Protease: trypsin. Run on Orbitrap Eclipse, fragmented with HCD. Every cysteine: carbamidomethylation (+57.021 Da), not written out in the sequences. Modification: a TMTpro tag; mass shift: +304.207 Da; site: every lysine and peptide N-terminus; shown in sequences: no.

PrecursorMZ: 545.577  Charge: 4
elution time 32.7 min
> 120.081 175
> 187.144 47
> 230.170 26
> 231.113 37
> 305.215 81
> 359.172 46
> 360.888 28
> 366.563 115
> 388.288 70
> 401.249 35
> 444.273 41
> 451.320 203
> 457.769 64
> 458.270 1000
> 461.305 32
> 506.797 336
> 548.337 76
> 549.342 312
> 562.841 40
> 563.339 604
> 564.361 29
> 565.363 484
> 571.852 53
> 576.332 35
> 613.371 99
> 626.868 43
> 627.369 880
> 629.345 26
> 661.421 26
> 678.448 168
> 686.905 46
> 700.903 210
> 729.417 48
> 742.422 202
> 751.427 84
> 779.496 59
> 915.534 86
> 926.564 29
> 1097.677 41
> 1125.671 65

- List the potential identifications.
  1) TRPAANPIQFTLNK (confidence 99%)

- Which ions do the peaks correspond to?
  immonium F 120.081, tag ion 305.215, b_5^2 401.249, y_1 451.320, b_6^2 458.270, b_7^2 506.797, y_2-17 548.337, b_8^2 563.339, y_2 565.363, b_9^2 627.369, y_3-17 661.421, y_3 678.448, b_10^2 700.903, b_11-18^2 742.422, b_11^2 751.427, y_4 779.496, b_6 915.534, y_5 926.564, a_8 1097.677, b_8 1125.671

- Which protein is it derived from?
  Ribonucleoside-diphosphate reductase large subunit (Rrm1, P07742), residues 741 to 754.

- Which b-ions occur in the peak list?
  b5, b6, b7, b8, b9, b10 and b11.

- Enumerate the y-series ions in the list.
  y1, y2, y3, y4 and y5.

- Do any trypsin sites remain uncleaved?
  There are none.